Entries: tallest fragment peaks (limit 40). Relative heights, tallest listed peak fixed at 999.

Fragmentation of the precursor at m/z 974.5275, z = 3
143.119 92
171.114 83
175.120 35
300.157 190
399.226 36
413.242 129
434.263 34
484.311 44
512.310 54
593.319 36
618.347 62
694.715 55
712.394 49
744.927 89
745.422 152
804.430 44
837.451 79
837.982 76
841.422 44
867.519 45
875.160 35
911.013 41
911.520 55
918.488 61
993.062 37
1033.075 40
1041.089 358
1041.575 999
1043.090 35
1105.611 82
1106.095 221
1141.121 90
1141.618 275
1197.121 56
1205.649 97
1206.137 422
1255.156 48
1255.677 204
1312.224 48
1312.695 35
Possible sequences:
1. GIELVEAEPYFGKPGVPGVDRPPTQLR [99%]
Chemical formula: C133H209N35O39 | Monoisotopic mass: 2920.5447 Da | Precursor error: +5.5 ppm | Source protein: 2-oxoglutarate ferredoxin oxidoreductase subunit alpha (SAMN02745219_02100, A0A1M6HUB1) | Residues: 195-221 | Measured neutral mass: 2920.561 Da | Order taken from the database: G1-I2, P9-Y10, F11-K13, P14-V16, P17-D20, P22-L26
Peaks accounted for: 143.12 (a2); 171.11 (b2); 175.12 (y1); 300.16 (b3); 413.24 (b4); 434.26 (y7²⁺); 512.31 (b5); 618.35 (y11²⁺); 712.39 (b7); 744.93 (y14²⁺); 745.42 (y14²⁺ M+1); 841.42 (b8); 867.52 (y7); 911.01 (y17²⁺); 911.52 (y17²⁺ M+1); 1041.09 (y19²⁺); 1105.61 (y20²⁺); 1106.10 (b21²⁺); 1141.12 (y21²⁺); 1197.12 (y22-NH3²⁺); 1205.65 (y22²⁺); 1255.16 (y23²⁺)

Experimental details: Organism: Desulfofundulus sp. TPOSR. The protein sample was treated with trypsin for digestion. Measured on Orbitrap Exploris 480 (HCD).